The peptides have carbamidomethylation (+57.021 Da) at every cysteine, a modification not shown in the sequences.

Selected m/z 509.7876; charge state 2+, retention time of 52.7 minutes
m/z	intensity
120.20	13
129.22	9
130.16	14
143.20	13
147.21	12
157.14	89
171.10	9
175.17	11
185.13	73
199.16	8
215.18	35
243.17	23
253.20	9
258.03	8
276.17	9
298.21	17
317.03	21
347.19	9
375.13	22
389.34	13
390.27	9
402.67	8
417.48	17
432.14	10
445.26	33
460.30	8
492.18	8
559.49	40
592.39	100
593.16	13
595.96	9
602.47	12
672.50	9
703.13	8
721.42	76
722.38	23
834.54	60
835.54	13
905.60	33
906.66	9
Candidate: ALLEFQAAR, very high, 99%
Formula: C46H75N13O13
Calculated monoisotopic mass: 1017.5607 Da
Precursor error: -0.1 ppm
Cleavages seen: 5 of 8
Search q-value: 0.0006
Residues whose order the peaks leave open: A1-L2, Q6-A8
Peak assignments: 592.39 y5 | 157.14 a2 or y1-18 | 721.42 y6 | 185.13 b2 | 834.54 y7 | 445.26 y4 | 722.38 y6 13C | 298.21 b3 | 120.20 immonium F | 835.54 y7 13C | 175.17 y1

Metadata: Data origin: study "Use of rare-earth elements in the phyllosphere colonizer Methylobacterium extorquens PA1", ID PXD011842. organism=Methylorubrum extorquens PA1. Conditions of this sample: strain: PA1; material: bacterial cells. Peptides were produced with trypsin as the protease. Tandem mass spectra were obtained on Orbitrap Fusion by means of HCD fragmentation. Fragment m/z values are accurate only to about 0.5.